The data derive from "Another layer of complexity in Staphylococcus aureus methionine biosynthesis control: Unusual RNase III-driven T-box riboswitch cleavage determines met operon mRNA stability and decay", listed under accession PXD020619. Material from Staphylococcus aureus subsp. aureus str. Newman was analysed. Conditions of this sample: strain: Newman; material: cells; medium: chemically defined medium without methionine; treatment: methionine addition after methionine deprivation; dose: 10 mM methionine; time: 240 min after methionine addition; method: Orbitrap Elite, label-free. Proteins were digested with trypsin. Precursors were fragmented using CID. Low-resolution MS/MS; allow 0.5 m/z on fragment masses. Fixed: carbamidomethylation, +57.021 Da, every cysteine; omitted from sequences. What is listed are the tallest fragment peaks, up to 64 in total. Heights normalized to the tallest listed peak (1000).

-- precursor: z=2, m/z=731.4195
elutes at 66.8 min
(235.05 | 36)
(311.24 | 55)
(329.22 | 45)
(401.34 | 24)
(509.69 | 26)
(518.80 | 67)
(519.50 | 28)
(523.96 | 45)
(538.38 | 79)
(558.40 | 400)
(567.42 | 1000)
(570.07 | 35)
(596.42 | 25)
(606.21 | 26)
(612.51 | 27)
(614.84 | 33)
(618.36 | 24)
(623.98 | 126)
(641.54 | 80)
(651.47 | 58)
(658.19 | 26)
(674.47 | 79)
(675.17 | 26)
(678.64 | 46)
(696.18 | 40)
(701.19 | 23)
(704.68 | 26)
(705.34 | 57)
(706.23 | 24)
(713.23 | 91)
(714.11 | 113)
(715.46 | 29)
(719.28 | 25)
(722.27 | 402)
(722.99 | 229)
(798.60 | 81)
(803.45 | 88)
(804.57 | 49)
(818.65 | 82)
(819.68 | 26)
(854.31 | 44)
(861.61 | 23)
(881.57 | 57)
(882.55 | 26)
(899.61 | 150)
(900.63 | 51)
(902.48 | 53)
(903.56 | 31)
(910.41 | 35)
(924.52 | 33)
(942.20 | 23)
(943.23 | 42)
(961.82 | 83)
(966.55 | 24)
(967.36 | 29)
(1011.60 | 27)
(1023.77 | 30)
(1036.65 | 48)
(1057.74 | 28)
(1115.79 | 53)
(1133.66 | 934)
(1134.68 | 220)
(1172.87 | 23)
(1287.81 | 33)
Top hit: NTIPHTFLHLIR
Assignment confidence: near certain
Modifications: none
Elemental formula: C68H108N20O16
Theoretical neutral mass: 1460.8252 Da
Matched intensity: 67%
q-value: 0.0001
Observed mass: 1460.824 Da
Order not fixed by the main ion series: none
Fragment assignments:
(235.05 | 36) = unassigned
(311.24 | 55) = b3-H2O
(329.22 | 45) = b3
(401.34 | 24) = y3
(509.69 | 26) = unassigned
(518.80 | 67) = y8++
(519.50 | 28) = unassigned
(523.96 | 45) = unassigned
(538.38 | 79) = y4
(558.40 | 400) = y9-H2O++
(567.42 | 1000) = y9++
(570.07 | 35) = unassigned
(596.42 | 25) = unassigned
(606.21 | 26) = unassigned
(612.51 | 27) = unassigned
(614.84 | 33) = unassigned
(618.36 | 24) = unassigned
(623.98 | 126) = y10++
(641.54 | 80) = unassigned
(651.47 | 58) = y5
(658.19 | 26) = unassigned
(674.47 | 79) = y11++
(675.17 | 26) = unassigned
(678.64 | 46) = unassigned
(696.18 | 40) = unassigned
(701.19 | 23) = unassigned
(704.68 | 26) = unassigned
(705.34 | 57) = unassigned
(706.23 | 24) = unassigned
(713.23 | 91) = unassigned
(714.11 | 113) = unassigned
(715.46 | 29) = unassigned
(719.28 | 25) = unassigned
(722.27 | 402) = parent-H2O++
(722.99 | 229) = unassigned
(798.60 | 81) = y6
(803.45 | 88) = unassigned
(804.57 | 49) = unassigned
(818.65 | 82) = unassigned
(819.68 | 26) = unassigned
(854.31 | 44) = unassigned
(861.61 | 23) = unassigned
(881.57 | 57) = y7-H2O
(882.55 | 26) = unassigned
(899.61 | 150) = y7
(900.63 | 51) = y7 13C
(902.48 | 53) = unassigned
(903.56 | 31) = unassigned
(910.41 | 35) = unassigned
(924.52 | 33) = b8
(942.20 | 23) = unassigned
(943.23 | 42) = unassigned
(961.82 | 83) = unassigned
(966.55 | 24) = unassigned
(967.36 | 29) = unassigned
(1011.60 | 27) = unassigned
(1023.77 | 30) = unassigned
(1036.65 | 48) = y8
(1057.74 | 28) = unassigned
(1115.79 | 53) = unassigned
(1133.66 | 934) = y9
(1134.68 | 220) = y9 13C
(1172.87 | 23) = unassigned
(1287.81 | 33) = b11